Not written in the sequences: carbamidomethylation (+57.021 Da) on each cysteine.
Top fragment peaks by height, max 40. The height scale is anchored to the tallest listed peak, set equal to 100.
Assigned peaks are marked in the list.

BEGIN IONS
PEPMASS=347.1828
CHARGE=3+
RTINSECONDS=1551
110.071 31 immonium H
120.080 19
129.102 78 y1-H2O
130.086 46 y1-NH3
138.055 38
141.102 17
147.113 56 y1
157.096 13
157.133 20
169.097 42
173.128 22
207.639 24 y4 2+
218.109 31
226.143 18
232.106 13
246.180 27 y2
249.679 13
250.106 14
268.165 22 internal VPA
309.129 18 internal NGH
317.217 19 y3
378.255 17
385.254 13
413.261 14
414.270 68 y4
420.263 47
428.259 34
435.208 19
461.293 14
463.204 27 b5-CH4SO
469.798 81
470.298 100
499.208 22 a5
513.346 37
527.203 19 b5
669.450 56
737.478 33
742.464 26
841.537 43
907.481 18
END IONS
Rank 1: AM[+15.9949]NGHVPAVK
Match confidence: very high, 99%
Mods: oxidation on M2 | Molecular formula: C44H74N14O13S | Precursor mass error: -1.4 ppm | Bonds covered: 5 of 9 | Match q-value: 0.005 | Protein: Ankyrin repeat and KH domain-containing protein 1 (ANKHD1, Q8IWZ3) | Residues: 1198-1207 | Precursor neutral mass: 1038.527 Da | Stretches of unproven order: A1-H5

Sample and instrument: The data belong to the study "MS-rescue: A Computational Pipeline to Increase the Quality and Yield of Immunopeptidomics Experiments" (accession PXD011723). Species sampled: Homo sapiens. Experimental condition: strain: Jurkat; material: cells; health: T-cell acute lymphoblastic leukemia; treatment: lysis with sodium deoxycholate; dose: 0.25% (w/v); extract: HLA class I immunoprecipitation (W6/32); fraction: pooled odd fractions. Digestion protocol: none (no protease). Spectra were acquired on Orbitrap Fusion Lumos.